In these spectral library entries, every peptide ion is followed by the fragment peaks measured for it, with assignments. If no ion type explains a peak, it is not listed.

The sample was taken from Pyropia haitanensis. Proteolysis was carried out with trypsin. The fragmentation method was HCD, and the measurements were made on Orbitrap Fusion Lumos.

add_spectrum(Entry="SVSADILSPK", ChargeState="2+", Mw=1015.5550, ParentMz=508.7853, data=[
    (129.10,3,"y1-H2O"),
    (130.09,4,"y1-NH3"),
    (147.11,5,"y1"),
    (159.11,100,"a2"),
    (160.12,5,"a2 iso1"),
    (187.11,19,"b2"),
    (244.17,20,"y2"),
    (331.20,14,"y3"),
    (387.19,5,"internal-SADI"),
    (500.27,5,"prec-NH3^2"),
    (557.36,6,"y5"),
    (672.39,13,"y6"),
    (743.44,10,"y7"),
    (830.46,72,"y8")
])
Confidence: very high

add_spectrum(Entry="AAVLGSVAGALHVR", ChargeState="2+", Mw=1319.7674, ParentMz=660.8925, data=[
    (143.08,8,"b2"),
    (175.12,5,"y1"),
    (242.15,41,"b3"),
    (274.19,4,"y2"),
    (355.23,4,"b4"),
    (411.24,10,"y3"),
    (481.28,7,"b6-H2O"),
    (483.77,4,"y10^2"),
    (524.33,7,"y4"),
    (540.32,4,"y11^2"),
    (540.83,5,"y11^2 iso1"),
    (580.35,4,"b7-H2O"),
    (595.37,6,"y5"),
    (652.39,37,"y6"),
    (706.41,3,"y7-NH3"),
    (723.43,57,"y7"),
    (822.50,21,"y8"),
    (909.53,30,"y9"),
    (948.55,7,"y10-H2O"),
    (966.55,100,"y10"),
    (1079.63,39,"y11")
])
Confidence: very high